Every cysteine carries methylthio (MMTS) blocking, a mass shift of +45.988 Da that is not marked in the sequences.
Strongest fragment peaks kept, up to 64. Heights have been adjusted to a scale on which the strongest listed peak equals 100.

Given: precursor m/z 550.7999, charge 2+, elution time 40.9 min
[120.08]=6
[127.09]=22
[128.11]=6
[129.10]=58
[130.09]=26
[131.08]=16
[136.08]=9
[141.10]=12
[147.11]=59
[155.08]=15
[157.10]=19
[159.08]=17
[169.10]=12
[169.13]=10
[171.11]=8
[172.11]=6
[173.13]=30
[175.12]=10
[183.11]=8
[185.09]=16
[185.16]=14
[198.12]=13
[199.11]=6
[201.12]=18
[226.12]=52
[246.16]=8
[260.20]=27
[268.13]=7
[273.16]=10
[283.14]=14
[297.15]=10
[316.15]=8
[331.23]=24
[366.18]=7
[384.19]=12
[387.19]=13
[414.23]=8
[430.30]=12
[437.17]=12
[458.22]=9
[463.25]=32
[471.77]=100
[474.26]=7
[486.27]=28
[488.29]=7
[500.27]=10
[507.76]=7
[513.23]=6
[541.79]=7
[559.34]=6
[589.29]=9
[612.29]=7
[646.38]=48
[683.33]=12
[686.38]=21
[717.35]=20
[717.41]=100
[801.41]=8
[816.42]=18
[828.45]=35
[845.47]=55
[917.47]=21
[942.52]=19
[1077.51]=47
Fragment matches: [(147.11, "y1 +K"), (260.20, "y2 +L"), (331.23, "y3 +A"), (430.30, "y4 +V"), (559.34, "y5 +E"), (646.38, "y6 +S"), (717.41, "y7 +A"), (845.47, "y8 +Q"), (942.52, "y9 +P"), (471.77, "y9(2+)"), (500.27, "y10(2+) +G"), (159.08, "b2 +TG"), (384.19, "b4 +PQ"), (129.10, "y1-H2O"), (130.09, "y1-NH3"), (828.45, "y8-NH3"), (414.23, "y8-H2O(2+)"), (463.25, "y9-NH3(2+)"), (366.18, "b4-H2O"), (131.08, "a2"), (541.79, "parent-H2O(2+)"), (127.09, "internal-GP-CO"), (155.08, "internal-GP"), (171.11, "internal-VA"), (198.12, "internal-PQ-CO"), (226.12, "internal-PQ"), (283.14, "internal-GPQ"), (297.15, "internal-PQA"), (316.15, "internal-SEV"), (387.19, "internal-ASEV"), (513.23, "internal-PQASE"), (612.29, "internal-PQASEV")]
Likeliest peptide: TGPQASEVALK
Est. probability: 99%
Modifications: none; Calculated monoisotopic mass: 1099.5873 Da; Precursor neutral mass: 1099.585 Da; Order not fixed by the main ion series: none

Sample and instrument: Sample organism: Marchantia polymorpha. Digestion: trypsin. Spectra were acquired by HCD fragmentation; the instrument was Orbitrap Exploris 480.